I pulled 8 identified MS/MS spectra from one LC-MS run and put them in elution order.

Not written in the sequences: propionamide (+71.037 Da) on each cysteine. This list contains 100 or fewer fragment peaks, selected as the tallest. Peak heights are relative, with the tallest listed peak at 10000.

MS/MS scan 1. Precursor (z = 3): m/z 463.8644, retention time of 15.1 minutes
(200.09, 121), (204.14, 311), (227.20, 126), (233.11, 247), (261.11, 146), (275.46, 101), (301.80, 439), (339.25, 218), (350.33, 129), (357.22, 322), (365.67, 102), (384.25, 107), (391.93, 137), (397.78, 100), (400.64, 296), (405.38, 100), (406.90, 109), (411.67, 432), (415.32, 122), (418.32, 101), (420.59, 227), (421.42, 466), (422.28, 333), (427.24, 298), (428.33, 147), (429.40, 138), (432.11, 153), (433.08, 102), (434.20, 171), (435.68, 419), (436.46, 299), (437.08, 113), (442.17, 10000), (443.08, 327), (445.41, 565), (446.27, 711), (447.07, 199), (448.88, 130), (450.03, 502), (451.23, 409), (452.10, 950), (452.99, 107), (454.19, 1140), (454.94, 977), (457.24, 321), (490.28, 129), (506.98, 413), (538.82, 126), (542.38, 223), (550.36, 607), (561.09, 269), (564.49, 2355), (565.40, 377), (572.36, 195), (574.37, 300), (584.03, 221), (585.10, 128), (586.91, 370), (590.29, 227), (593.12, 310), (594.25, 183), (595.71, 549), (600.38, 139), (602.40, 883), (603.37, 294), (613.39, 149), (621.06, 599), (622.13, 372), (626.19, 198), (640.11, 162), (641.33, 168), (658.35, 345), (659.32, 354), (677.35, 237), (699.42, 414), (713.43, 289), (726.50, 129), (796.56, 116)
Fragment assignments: [(400.64, "y6++"), (442.17, "b5-NH3"), (443.08, "b5-NH3 isotope"), (550.36, "y4"), (590.29, "b6"), (595.71, "y10++"), (677.35, "b7"), (713.43, "y5")]
First choice: AQSGDMSYQQM(+15.99)K
Assignment confidence: 95%
Matched intensity: 36%

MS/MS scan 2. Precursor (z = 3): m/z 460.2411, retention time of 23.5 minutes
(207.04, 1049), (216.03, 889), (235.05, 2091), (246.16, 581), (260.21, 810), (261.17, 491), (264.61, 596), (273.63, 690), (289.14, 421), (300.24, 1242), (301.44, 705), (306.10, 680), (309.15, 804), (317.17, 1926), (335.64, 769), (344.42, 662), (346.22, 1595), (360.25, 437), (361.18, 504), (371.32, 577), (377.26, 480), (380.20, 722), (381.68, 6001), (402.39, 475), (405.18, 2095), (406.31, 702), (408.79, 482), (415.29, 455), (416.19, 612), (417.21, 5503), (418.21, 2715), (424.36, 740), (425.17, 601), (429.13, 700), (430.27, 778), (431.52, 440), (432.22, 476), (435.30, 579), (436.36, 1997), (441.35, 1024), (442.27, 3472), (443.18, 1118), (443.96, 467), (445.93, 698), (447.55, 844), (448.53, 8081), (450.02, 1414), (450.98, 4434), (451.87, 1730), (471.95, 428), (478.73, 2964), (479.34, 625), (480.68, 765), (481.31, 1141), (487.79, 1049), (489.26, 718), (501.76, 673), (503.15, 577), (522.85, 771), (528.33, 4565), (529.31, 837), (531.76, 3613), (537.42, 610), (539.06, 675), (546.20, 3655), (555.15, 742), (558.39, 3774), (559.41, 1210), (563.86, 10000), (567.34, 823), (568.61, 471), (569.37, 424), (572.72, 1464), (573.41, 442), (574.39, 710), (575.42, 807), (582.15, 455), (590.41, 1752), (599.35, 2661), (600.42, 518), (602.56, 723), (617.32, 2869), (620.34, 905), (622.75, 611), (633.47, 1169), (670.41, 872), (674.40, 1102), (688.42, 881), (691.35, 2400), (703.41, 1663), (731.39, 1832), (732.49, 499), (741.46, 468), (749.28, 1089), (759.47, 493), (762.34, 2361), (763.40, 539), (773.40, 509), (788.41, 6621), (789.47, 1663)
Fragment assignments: [(207.04, "a2"), (235.05, "b2"), (246.16, "y2"), (306.10, "b3"), (309.15, "y6++"), (317.17, "y3"), (346.22, "b7++"), (380.20, "y8++"), (381.68, "b8++"), (405.18, "b4"), (406.31, "b4 isotope"), (417.21, "b9++"), (418.21, "y4"), (481.31, "b10++"), (487.79, "y10++"), (531.76, "b11++"), (546.20, "y5"), (558.39, "b12-H2O++"), (567.34, "b12++"), (572.72, "y12++"), (617.32, "y6"), (620.34, "b6"), (688.42, "y7"), (691.35, "b7"), (759.47, "y8"), (762.34, "b8"), (763.40, "b8 isotope")]
First choice: YAAVSQAAAQTAAR
Assignment confidence: 99%
Matched intensity: 36%

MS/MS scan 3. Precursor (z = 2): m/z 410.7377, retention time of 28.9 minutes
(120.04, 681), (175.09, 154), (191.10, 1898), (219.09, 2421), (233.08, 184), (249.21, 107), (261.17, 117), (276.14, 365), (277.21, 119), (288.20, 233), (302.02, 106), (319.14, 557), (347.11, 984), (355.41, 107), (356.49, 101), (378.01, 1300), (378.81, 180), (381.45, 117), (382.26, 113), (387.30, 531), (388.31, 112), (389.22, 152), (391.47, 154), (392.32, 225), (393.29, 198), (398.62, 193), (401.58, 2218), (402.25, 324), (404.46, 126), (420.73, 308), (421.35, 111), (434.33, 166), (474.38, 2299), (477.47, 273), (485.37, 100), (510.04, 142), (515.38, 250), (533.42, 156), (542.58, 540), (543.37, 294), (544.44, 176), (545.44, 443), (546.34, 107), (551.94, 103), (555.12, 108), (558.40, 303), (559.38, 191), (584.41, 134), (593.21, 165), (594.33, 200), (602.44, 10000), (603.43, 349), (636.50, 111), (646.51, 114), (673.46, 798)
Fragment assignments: [(191.10, "a2"), (219.09, "b2"), (276.14, "b3"), (288.20, "y2"), (319.14, "a4"), (347.11, "b4"), (387.30, "y3"), (388.31, "y3 isotope"), (401.58, "p-H2O++"), (474.38, "y4"), (515.38, "b6-H2O"), (545.44, "y5"), (546.34, "y5 isotope"), (602.44, "y6"), (603.43, "y6 isotope"), (673.46, "y7")]
First choice: FAGASVLR
Assignment confidence: 99%
Matched intensity: 74%

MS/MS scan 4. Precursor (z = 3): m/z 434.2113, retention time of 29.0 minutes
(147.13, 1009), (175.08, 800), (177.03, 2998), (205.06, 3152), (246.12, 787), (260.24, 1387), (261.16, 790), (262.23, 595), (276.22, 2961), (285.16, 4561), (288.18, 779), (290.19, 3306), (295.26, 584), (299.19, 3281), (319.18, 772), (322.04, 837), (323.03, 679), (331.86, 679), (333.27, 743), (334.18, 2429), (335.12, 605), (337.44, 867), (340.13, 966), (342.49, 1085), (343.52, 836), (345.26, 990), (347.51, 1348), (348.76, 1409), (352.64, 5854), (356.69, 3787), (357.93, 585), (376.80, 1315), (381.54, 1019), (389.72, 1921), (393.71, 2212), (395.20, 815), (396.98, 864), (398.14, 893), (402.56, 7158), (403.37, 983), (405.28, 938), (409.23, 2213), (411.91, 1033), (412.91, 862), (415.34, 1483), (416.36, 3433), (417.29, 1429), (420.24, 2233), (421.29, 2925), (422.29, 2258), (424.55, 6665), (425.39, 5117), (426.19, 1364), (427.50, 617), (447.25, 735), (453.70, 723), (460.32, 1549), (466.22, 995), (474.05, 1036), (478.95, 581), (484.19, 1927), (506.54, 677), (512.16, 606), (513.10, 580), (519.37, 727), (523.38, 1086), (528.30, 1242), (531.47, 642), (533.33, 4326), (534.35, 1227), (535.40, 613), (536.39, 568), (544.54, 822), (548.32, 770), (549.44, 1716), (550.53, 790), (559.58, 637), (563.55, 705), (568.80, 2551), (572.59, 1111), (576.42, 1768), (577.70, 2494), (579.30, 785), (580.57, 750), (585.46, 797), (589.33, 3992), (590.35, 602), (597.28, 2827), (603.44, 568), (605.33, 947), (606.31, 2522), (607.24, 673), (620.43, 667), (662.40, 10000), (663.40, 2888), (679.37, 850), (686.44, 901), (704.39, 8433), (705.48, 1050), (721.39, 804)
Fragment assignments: [(147.13, "y1"), (246.12, "y2"), (299.19, "b6++"), (345.26, "y3"), (352.64, "y6++"), (356.69, "b7++"), (409.23, "y7++"), (421.29, "b8++"), (460.32, "y4"), (466.22, "b5-H2O"), (484.19, "b5"), (528.30, "b10++"), (577.70, "b11++"), (589.33, "y5"), (590.35, "y5 isotope"), (597.28, "b6"), (704.39, "y6"), (705.48, "y6 isotope")]
First choice: GHMASLDEDVVK
Assignment confidence: 99%
Matched intensity: 26%

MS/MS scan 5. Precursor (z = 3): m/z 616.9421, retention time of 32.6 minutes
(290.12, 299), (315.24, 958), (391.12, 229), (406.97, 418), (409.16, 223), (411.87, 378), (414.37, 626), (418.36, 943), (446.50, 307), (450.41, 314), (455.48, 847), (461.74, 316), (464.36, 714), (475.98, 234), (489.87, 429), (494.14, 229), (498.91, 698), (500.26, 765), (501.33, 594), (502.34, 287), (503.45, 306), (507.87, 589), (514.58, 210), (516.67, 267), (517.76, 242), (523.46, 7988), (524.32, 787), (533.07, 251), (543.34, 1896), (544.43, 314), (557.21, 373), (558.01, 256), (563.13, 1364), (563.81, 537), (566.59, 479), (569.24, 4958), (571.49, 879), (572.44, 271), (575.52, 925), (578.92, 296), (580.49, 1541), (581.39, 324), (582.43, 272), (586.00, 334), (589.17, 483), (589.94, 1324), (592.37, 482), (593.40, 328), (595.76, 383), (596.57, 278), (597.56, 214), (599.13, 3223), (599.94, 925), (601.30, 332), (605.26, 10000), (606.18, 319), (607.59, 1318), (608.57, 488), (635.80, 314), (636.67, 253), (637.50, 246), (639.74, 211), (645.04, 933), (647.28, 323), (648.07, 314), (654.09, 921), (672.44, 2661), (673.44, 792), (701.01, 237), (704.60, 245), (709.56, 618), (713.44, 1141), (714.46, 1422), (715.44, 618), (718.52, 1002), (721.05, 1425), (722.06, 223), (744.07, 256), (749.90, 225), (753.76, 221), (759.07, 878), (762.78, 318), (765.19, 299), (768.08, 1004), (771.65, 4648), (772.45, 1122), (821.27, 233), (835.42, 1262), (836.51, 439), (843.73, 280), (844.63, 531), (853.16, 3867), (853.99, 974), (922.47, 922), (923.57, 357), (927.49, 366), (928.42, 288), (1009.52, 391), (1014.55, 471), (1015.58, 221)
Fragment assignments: [(315.24, "y3"), (409.16, "b4"), (414.37, "y4"), (418.36, "y7++"), (455.48, "b8-H2O++"), (543.34, "y5"), (544.43, "y5 isotope"), (569.24, "y14+++"), (580.49, "b10-H2O++"), (645.04, "b11-H2O++"), (654.09, "b11++"), (672.44, "y6"), (673.44, "y6 isotope"), (718.52, "b12++"), (721.05, "y12++"), (759.07, "b13-H2O++"), (768.08, "b13++"), (771.65, "y13++"), (835.42, "y7"), (836.51, "y7 isotope"), (853.16, "y14++"), (922.47, "y8"), (923.57, "y8 isotope"), (927.49, "b8"), (1009.52, "y9"), (1014.55, "b9"), (1015.58, "b9 isotope")]
First choice: GSYTM(+15.99)HFSSYEEVPAK
Assignment confidence: 99%
Matched intensity: 39%

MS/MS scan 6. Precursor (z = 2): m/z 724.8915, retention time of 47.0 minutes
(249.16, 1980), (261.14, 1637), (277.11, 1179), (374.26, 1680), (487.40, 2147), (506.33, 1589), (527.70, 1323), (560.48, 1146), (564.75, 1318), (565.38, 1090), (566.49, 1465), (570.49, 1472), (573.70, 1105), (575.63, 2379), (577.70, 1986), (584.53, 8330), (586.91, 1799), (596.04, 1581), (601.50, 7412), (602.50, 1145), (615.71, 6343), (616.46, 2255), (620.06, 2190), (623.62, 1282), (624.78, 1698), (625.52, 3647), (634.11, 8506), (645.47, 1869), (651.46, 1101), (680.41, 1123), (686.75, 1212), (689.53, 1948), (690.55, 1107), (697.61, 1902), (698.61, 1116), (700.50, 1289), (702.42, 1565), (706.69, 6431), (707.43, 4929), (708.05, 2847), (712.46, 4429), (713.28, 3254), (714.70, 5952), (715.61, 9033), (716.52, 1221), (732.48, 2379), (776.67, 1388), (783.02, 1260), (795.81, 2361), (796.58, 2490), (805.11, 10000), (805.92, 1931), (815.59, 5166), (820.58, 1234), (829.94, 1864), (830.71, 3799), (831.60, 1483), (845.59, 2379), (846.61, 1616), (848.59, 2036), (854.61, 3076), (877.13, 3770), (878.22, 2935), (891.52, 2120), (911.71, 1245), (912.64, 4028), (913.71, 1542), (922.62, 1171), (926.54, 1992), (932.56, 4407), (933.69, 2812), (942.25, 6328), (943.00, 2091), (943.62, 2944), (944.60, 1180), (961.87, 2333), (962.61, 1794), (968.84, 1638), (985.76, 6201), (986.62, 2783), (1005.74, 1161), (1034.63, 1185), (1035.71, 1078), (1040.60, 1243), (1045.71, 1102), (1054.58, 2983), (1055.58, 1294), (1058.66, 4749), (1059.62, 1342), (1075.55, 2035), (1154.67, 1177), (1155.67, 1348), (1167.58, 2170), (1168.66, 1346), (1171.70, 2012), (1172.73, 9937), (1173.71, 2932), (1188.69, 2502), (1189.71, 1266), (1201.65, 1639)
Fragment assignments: [(249.16, "a2"), (261.14, "y2"), (277.11, "b2"), (374.26, "b3-NH3 or y3"), (487.40, "y4"), (506.33, "b4"), (586.91, "y10++"), (601.50, "y5"), (602.50, "y5 isotope"), (714.70, "y6"), (815.59, "y7"), (848.59, "b7"), (943.62, "y8"), (944.60, "y8 isotope"), (962.61, "b8"), (1058.66, "y9"), (1059.62, "y9 isotope"), (1075.55, "b9"), (1154.67, "y10-H2O"), (1155.67, "y10-NH3"), (1171.70, "b10-NH3"), (1172.73, "y10"), (1173.71, "y10 isotope"), (1188.69, "b10"), (1189.71, "b10 isotope")]
First choice: YINDQTLNLINK
Assignment confidence: 99%
Matched intensity: 26%

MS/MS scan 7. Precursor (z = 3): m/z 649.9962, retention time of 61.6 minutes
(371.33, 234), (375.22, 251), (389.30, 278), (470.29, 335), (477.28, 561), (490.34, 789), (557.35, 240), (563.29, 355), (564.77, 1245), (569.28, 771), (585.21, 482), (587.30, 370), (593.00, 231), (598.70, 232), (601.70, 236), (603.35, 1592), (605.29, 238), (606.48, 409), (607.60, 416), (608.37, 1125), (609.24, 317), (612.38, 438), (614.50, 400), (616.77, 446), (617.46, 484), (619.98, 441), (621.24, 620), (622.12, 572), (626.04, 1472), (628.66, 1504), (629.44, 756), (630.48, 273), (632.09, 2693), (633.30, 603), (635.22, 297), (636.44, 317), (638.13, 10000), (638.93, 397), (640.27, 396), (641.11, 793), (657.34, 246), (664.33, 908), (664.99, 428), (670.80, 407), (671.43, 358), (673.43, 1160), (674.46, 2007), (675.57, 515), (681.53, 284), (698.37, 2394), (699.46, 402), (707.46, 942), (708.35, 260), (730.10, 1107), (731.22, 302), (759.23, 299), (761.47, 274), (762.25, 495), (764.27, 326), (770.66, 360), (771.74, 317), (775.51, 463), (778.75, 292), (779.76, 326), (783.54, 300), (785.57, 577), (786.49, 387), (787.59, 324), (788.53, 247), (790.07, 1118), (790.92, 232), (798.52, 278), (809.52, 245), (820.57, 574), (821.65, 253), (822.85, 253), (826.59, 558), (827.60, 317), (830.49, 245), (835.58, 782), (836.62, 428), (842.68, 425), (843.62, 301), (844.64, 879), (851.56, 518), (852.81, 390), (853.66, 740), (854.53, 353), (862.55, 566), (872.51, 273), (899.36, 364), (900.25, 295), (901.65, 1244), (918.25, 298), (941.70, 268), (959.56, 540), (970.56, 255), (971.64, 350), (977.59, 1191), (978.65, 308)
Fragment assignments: [(371.33, "b3"), (470.29, "b4"), (490.34, "y4"), (603.35, "y5"), (626.04, "y12++"), (638.13, "b12++"), (664.33, "b13-H2O++"), (673.43, "b13++ or y13-H2O++"), (674.46, "y6"), (675.57, "y6 isotope"), (698.37, "b6"), (699.46, "b6 isotope"), (730.10, "b14++"), (775.51, "y7"), (785.57, "b7"), (862.55, "y8"), (872.51, "b8"), (901.65, "b17++"), (971.64, "b9"), (977.59, "y9"), (978.65, "y9 isotope")]
First choice: LEQVDISSVDSTALDDLK
Assignment confidence: 99%
Matched intensity: 43%

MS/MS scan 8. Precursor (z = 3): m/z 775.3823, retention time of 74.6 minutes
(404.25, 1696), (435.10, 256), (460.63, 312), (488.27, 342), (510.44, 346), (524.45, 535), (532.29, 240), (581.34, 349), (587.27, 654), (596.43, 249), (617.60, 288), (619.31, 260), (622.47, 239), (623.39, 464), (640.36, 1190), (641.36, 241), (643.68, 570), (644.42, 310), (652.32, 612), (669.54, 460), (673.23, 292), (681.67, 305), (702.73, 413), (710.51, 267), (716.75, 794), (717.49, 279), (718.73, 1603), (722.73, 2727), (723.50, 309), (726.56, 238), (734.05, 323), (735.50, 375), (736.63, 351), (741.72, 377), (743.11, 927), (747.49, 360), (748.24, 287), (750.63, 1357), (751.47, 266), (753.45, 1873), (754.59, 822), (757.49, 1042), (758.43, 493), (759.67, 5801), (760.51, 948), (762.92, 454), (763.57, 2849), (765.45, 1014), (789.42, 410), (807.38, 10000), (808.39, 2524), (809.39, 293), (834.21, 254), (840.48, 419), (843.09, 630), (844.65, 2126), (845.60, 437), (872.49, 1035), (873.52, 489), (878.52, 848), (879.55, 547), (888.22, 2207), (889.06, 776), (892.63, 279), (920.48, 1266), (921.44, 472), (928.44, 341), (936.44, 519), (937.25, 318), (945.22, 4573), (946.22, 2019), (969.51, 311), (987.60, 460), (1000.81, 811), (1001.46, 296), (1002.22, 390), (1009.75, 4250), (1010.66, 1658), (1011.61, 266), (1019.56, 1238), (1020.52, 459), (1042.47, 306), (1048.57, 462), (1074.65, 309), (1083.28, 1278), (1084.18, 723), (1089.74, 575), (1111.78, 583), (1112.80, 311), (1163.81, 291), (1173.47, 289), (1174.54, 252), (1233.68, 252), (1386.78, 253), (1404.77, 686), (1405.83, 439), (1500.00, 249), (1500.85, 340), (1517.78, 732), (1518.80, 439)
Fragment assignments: [(404.25, "y7++"), (623.39, "b6-NH3"), (640.36, "b6"), (641.36, "b6 isotope"), (743.11, "y13++"), (750.63, "b14-H2O++"), (753.45, "b7"), (754.59, "b7 isotope"), (759.67, "b14++"), (807.38, "y7"), (808.39, "y7 isotope"), (840.48, "b8"), (843.09, "y15++"), (872.49, "b16++"), (892.63, "y16++"), (920.48, "y8"), (921.44, "y8 isotope"), (969.51, "b9-H2O"), (987.60, "b9"), (1048.57, "y9"), (1074.65, "b10"), (1404.77, "b13"), (1405.83, "b13 isotope"), (1517.78, "b14"), (1518.80, "b14 isotope")]
First choice: QLLDAVLSFSSDQLPEDM(+15.99)ATK
Assignment confidence: 99%
Matched intensity: 39%

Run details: enzyme=trypsin. The instrument was LTQ Orbitrap Velos, and the fragmentation method was CID. Fragment m/z values are accurate only to about 0.5.